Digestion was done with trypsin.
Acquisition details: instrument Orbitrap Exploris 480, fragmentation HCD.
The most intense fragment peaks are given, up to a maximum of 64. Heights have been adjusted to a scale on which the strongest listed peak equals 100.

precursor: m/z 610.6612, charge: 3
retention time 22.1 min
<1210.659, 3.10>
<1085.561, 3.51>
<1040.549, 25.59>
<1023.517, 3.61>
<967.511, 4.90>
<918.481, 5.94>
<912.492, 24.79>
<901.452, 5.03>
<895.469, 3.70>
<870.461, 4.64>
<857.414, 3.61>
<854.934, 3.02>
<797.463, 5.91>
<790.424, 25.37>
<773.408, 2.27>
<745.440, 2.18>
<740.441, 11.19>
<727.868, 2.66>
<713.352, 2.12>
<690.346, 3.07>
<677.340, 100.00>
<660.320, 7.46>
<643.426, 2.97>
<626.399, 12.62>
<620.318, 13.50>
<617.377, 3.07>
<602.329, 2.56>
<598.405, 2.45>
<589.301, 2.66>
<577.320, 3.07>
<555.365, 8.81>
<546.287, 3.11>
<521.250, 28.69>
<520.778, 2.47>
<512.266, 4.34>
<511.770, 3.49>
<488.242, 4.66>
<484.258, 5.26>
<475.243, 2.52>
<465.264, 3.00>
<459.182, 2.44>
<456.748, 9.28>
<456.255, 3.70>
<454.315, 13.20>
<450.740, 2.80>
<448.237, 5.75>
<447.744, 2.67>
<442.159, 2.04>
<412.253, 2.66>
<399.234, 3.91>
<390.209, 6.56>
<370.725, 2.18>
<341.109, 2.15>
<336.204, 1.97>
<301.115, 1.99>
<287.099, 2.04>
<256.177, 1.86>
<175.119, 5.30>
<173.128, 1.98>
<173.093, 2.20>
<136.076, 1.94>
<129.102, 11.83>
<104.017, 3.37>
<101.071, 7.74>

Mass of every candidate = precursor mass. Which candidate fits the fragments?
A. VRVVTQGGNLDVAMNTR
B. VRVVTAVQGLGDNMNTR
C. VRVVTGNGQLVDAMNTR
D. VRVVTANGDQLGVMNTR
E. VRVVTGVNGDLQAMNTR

D, sequence VRVVTANGDQLGVMNTR.

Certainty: near certain, 99%
Matched peaks: 101.07 Imm-Q, 173.09 internal TA, 175.12 y1, 256.18 b2, 287.10 internal NGD, 301.12 internal GDQ, 370.73 b7++, 390.21 y3, 399.23 b8++, 447.74 b9-H2O++, 448.24 b9-NH3++, 450.74 y8-H2O++, 454.32 b4, 456.75 b9++, 511.77 b10-H2O++, 512.27 b10-NH3++, 520.78 b10++, 521.25 y4, 555.37 b5, 577.32 b11++, 598.41 a6, 620.32 y5, 626.40 b6, 677.34 y6, 740.44 b7, 790.42 y7, 797.46 b8, 895.47 b9-NH3, 901.45 y8-NH3, 912.49 b9, 918.48 y8, 1023.52 b10-NH3, 1040.55 b10, 1210.66 b12
Probably co-isolated: VHVAPLQQAPSKVPANLTTPESR (4+), giving 336.20 b3, 617.38 b6, 690.35 y6, 745.44 b7, 1085.56 y10